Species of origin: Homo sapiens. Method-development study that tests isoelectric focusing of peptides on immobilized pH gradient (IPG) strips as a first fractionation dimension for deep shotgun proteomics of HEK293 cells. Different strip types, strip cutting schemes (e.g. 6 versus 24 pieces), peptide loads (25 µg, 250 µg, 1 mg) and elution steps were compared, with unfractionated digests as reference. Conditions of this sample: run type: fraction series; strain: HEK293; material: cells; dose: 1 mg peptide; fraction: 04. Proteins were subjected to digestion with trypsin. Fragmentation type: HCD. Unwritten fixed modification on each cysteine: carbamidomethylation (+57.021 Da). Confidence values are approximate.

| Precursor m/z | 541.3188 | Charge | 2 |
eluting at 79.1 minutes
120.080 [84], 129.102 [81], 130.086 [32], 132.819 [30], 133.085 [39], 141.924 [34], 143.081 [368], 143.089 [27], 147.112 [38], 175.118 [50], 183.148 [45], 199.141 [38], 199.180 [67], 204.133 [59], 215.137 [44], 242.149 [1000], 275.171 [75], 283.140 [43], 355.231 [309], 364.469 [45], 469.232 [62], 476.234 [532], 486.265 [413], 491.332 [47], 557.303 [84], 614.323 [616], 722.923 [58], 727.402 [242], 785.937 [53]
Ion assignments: y1 +K = 147.11; y2 +G = 204.13; y3 +A = 275.17; y5 +PN = 486.27; y6 +A = 557.30; y7 +G = 614.32; y8 +L = 727.40; b1 +(+43.01)-V = 143.08; b2 +V = 242.15; b3 +L = 355.23; y1-H2O = 129.10; y1-NH3 = 130.09; y5-NH3 = 469.23; int APN = 283.14
Candidate: (+43.01)-VVLLGAPNAGK
Conf.: near certain
Modified residues: carbamylation on the N-terminus
Intensity explained: 74%
From protein: GTPase Era, mitochondrial (ERAL1, O75616)
Location: 116-126
Species: Homo sapiens
Residues the ladder does not order: P7-N8